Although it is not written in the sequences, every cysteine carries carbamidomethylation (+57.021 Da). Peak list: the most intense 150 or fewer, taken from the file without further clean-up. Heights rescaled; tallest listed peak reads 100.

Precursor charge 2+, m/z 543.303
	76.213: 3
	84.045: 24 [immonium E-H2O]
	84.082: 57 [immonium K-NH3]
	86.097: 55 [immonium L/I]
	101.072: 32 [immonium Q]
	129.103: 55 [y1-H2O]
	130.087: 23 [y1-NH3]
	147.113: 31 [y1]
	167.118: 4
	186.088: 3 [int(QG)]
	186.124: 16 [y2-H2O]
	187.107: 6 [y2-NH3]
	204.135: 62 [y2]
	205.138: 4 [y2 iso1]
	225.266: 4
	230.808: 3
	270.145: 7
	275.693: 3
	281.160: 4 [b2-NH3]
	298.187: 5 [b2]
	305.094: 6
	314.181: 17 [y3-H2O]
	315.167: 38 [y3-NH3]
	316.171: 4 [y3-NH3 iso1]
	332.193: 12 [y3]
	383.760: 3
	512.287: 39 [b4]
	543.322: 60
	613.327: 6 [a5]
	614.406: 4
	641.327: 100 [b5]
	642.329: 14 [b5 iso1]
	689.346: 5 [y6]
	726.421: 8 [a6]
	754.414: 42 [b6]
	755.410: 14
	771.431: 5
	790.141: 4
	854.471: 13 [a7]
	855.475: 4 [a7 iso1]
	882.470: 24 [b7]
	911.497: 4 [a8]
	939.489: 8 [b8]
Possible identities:
1. [Formyl]-LRVDEIQGK - high, 90%
Formula: C46H80N14O16
Calculated monoisotopic mass: 1084.5877 Da
Matched intensity: 86%
Protein: Small ribosomal subunit protein eS1 (RPS1, A0A8S8ZXF1)
Position in protein: 86-94
Precursor neutral mass: 1084.591 Da
Order not shown by the fragments: L1-R2

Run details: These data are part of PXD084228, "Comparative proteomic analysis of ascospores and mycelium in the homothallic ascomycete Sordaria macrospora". Biological source: Sordaria macrospora. Sample conditions: genotype: wild type; medium: SWG medium. enzyme=trypsin. MS instrument: Q Exactive HF | fragmentation: HCD.